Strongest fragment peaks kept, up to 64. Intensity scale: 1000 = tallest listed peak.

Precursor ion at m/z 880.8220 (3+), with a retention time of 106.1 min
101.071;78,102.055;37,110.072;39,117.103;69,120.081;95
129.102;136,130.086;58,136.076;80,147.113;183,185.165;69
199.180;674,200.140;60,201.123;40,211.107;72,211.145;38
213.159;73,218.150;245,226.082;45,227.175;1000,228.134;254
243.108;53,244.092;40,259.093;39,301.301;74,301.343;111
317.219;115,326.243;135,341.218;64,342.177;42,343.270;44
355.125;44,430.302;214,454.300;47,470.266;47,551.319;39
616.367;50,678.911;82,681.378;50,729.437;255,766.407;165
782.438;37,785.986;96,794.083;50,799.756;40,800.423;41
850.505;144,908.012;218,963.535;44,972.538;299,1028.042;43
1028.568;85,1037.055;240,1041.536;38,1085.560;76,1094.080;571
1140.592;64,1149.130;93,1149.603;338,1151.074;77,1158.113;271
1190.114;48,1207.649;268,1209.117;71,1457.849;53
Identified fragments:
- 147.113: y1 +K
- 218.150: y2 +A
- 317.219: y3 +V
- 430.302: y4 +I
- 616.367: y6 +AD
- 678.911: y13^2
- 1457.849: y14 +T
- 785.986: y15^2 +I
- 850.505: y16^2 +E
- 908.012: y17^2 +D
- 972.538: y18^2 +E
- 1037.055: y19^2 +E
- 1094.080: y20^2 +N
- 1158.113: y21^2 +Q
- 1207.649: y22^2 +V
- 227.175: b2 +IL
- 326.243: b3 +V
- 454.300: b4 +Q
- 129.102: y1-H2O
- 130.086: y1-NH3
- 200.140: y2-H2O
- 201.123: y2-NH3
- 963.535: y18-H2O^2
- 1028.042: y19-H2O^2
- 1085.560: y20-NH3^2
- 1149.603: y21-NH3^2
- 551.319: b5-NH3
- 199.180: a2
- 185.165: int. LV-CO
- 213.159: int. LV
- 226.082: int. NE-H2O
- 228.134: int. VQ
- 243.108: int. QN
- 244.092: int. NE
- 259.093: int. EE
- 341.218: int. LVQ
- 342.177: int. VQN
- 101.071: Q immonium
- 102.055: E immonium
Proposed peptide: ILVQNEEDEITATVTRVLADIVAK
P(correct): 0.99
Modified residues: none; Formula: C115H198N30O40; Precursor error: +2.3 ppm; Intensity explained: 78%; Backbone bonds with an ion: 15 of 23; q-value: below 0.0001; Species: Mus musculus; Observed mass: 2639.444 Da

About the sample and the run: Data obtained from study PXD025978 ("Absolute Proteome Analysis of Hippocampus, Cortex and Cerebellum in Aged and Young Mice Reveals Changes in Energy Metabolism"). Derived from Mus musculus. The sample: strain: C57BL/10J; extract: SDS lysate, MED FASP LysC and trypsin digest. Enzymatic digestion was performed using trypsin. Instrument used: Q Exactive HF. Fragmentation used: HCD.